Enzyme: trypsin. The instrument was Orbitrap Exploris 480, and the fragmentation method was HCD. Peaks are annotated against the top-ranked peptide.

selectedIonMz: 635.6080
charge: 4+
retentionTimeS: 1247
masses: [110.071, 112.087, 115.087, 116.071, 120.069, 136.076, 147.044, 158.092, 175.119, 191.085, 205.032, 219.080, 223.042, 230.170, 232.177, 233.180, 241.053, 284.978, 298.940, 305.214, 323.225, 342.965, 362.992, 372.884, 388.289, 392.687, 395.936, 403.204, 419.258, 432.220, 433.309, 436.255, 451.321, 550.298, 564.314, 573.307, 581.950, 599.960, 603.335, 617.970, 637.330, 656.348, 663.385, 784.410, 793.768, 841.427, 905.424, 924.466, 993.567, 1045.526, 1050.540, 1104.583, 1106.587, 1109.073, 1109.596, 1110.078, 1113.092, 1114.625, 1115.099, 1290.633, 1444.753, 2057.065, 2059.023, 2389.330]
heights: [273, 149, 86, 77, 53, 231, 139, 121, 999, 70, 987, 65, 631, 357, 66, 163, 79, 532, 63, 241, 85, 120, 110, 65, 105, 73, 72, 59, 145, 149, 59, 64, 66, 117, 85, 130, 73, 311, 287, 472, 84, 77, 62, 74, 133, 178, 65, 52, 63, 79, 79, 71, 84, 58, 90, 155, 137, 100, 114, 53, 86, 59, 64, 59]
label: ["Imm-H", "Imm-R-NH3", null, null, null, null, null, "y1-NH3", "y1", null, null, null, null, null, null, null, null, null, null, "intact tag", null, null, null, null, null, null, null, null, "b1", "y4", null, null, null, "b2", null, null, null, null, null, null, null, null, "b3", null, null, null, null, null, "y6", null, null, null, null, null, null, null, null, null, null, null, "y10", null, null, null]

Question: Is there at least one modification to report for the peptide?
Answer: Yes, the peptide is modified: a TMTpro tag on the N-terminus, a TMTpro tag on K4 and a TMTpro tag on K9.

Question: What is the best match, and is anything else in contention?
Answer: [TMTpro]-NMLK[TMTpro]GQHEK[TMTpro]EAADR 99%

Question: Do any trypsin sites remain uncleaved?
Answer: 2 skipped, after K4 and K9.

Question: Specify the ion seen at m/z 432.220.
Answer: At m/z 432.220: y4, corresponding to the last 4 residues (AADR), charge 1+.

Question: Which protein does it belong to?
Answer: PC4 and SFRS1-interacting protein (PSIP1, O75475), residues 301 to 314.